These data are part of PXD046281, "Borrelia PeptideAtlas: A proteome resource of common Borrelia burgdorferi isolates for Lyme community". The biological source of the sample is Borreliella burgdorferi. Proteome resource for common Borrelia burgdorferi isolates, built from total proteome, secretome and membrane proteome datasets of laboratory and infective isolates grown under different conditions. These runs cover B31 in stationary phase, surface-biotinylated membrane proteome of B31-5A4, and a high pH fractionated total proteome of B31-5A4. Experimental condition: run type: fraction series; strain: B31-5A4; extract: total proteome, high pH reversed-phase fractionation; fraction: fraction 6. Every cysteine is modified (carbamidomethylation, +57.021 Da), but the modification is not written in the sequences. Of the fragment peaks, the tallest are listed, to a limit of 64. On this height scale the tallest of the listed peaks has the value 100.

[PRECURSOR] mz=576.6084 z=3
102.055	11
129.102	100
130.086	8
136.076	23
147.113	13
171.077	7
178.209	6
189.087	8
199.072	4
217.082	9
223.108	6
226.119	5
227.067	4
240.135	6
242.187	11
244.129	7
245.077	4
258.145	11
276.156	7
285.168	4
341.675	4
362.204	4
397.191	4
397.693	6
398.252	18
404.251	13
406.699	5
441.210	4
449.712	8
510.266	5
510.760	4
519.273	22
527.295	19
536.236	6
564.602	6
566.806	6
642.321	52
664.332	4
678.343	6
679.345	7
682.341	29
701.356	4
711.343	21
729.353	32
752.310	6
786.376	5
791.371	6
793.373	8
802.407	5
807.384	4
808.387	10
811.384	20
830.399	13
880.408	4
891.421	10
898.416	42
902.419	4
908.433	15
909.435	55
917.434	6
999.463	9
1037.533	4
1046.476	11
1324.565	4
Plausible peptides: unassigned
Neutral mass: 1726.803 Da